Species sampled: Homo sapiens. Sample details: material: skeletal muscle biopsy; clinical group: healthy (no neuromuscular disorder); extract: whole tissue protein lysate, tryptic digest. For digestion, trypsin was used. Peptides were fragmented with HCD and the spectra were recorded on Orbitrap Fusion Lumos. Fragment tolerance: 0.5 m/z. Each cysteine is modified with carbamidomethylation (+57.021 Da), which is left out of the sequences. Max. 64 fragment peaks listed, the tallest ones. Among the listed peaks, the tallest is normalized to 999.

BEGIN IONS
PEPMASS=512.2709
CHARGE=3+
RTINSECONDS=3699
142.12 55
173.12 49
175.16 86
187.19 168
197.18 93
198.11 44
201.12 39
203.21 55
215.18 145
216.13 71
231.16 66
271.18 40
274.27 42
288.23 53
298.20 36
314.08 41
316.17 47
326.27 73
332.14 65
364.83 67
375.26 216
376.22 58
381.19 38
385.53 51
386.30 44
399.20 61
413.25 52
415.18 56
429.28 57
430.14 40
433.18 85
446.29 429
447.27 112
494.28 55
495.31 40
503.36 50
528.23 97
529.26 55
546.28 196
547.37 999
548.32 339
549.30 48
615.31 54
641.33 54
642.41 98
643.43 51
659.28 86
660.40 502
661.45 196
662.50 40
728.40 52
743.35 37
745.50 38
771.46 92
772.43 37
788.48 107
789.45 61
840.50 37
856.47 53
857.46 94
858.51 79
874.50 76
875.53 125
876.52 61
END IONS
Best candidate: ITESDLSQ(+0.98)LTASIR (confidence 0.60); ITESDLSQLTASIR isolated at M+1 (confidence 0.15)
A deamidated peptide is hard to tell from a heavier isotope of the unmodified one.
Observed mass: 1533.791 Da
Peak labels, assuming the first: y5 = 547.37, y6 = 660.40, y4 = 446.29, y5 isotope = 548.32, y3 = 375.26, y6 isotope = 661.45, b5 = 546.28, a2 = 187.19, b2 = 215.18, b8 = 875.53, y4 isotope = 447.27, y6-H2O = 642.41, b5-H2O = 528.23, b8-H2O = 857.46, b2-H2O = 197.18, y7-H2O = 771.46, y1 = 175.16, b6 = 659.28, y3 isotope = 376.22, b6-H2O = 641.33, y2 = 288.23, b7-H2O = 728.40, b4-H2O = 413.25, a3 = 316.17, y2-NH3 = 271.18